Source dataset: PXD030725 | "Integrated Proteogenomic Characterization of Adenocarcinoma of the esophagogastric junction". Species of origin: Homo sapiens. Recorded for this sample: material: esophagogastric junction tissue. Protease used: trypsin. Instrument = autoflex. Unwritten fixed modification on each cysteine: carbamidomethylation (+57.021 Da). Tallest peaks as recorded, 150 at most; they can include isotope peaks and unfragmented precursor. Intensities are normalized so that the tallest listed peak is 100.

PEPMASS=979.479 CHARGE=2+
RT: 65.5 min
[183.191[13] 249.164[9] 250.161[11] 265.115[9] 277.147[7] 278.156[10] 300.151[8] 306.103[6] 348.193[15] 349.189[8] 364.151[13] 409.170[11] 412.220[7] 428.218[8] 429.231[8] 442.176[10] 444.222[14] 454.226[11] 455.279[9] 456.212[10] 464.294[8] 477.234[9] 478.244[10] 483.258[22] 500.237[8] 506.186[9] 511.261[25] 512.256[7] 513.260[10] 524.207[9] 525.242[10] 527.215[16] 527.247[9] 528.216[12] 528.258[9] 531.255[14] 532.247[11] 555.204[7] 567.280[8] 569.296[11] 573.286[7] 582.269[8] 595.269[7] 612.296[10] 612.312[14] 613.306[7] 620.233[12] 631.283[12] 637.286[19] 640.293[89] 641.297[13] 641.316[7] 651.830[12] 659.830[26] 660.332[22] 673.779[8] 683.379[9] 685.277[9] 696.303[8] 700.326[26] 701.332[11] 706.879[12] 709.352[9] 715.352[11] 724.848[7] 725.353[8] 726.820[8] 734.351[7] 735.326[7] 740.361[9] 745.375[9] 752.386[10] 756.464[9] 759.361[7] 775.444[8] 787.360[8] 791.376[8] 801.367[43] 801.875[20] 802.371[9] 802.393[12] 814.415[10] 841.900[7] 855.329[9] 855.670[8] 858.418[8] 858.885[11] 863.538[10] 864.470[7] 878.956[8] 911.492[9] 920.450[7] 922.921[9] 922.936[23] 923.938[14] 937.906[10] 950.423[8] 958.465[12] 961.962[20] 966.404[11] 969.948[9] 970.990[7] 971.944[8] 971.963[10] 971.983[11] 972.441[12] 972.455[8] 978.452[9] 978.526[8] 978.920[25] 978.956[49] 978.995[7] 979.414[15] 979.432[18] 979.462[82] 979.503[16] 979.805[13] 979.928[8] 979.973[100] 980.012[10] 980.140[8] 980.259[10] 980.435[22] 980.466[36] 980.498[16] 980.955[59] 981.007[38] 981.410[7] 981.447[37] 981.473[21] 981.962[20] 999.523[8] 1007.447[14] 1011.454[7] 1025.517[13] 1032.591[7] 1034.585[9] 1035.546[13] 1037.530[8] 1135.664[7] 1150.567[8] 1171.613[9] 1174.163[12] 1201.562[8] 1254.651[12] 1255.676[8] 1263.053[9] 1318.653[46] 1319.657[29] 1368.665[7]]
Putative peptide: LYAYEPADTALLLDN[+0.9840]M[+15.9949]K
Match confidence: probable
Modified residues: deamidation on N15 and oxidation on M16
Formula: C88H136N18O30S
Intensity explained: 23%
Backbone bonds with an ion: 9 of 16
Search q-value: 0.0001
Taxon: Homo sapiens
Annotated peaks:
mz,ion
640.293,b5+
1318.653,y12+
1319.657,y12+ iso1
659.830,y12++
511.261,b4+
922.936,y16++
660.332,y12++ iso1
483.258,a4+
637.286,y5+
527.215,internal YAYE
348.193,b3+
364.151,internal AYE
641.297,b5+ iso1
1035.546,y9+
1254.651,y12-CH4SO+
409.170,y3+
715.352,y13-H2O++
569.296,internal PADTAL
456.212,internal PADTA
249.164,a2+
524.207,y4+
506.186,y4-H2O+
567.280,y10-NH3++
1150.567,y10+
573.286,y5-CH4SO+